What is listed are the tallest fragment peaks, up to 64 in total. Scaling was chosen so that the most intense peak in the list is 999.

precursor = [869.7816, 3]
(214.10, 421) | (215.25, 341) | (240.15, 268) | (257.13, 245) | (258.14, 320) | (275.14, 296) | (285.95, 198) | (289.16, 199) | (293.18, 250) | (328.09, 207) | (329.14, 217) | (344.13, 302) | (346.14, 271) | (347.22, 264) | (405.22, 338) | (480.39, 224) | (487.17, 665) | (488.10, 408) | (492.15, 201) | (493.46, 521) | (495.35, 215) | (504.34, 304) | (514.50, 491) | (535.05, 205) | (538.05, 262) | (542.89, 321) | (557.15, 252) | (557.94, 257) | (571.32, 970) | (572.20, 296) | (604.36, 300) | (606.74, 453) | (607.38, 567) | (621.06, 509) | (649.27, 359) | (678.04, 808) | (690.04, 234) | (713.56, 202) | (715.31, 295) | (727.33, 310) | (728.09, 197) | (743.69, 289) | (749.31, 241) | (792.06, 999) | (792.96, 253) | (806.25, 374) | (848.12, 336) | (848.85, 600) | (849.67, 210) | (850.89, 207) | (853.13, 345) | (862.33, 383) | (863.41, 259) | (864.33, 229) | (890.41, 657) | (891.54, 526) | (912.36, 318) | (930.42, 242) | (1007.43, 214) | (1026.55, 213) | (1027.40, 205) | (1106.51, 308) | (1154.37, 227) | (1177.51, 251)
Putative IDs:
  GRPVFWFHGGVGGVEIYQQFAQK	99%
Chemical formula: C124H175N33O30
Precursor mass error: +1.8 ppm
Explained intensity: 47%
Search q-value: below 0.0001
Protein: Polyketide synthase PksR (pksR, O31784)
Residues: 2233-2255
Taxon: Bacillus subtilis
Fragment matches:
- y2, 275.14
- y3, 346.14
- y4, 493.46
- y6, 749.31
- y7, 912.36
- y9, 1154.37
- b2, 214.10
- b5, 557.15
- b7, 890.41
- b8²⁺, 514.50
- b9²⁺, 542.89
- b10²⁺, 571.32
- b12²⁺, 649.27
- b13²⁺, 678.04
- b14²⁺, 727.33
- b15²⁺, 792.06
- b16²⁺, 848.85
- b17²⁺, 930.42
- y2-H2O, 257.13
- y3-H2O, 328.09
- y3-NH3, 329.14
- y8-H2O, 1007.43
- b3-H2O, 293.18
- a6, 715.31
- b11²⁺ or y5, 621.06

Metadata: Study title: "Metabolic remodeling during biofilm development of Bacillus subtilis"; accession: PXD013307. The sample was taken from Bacillus subtilis subsp. subtilis NCIB 3610 = ATCC 6051 = DSM 10. The sample: strain: NCIB 3610; material: pellicle biofilm cells; time: 32 h. The protease here was trypsin. MS/MS fragmentation: HCD. MS2 resolution: low (0.5 m/z tolerance).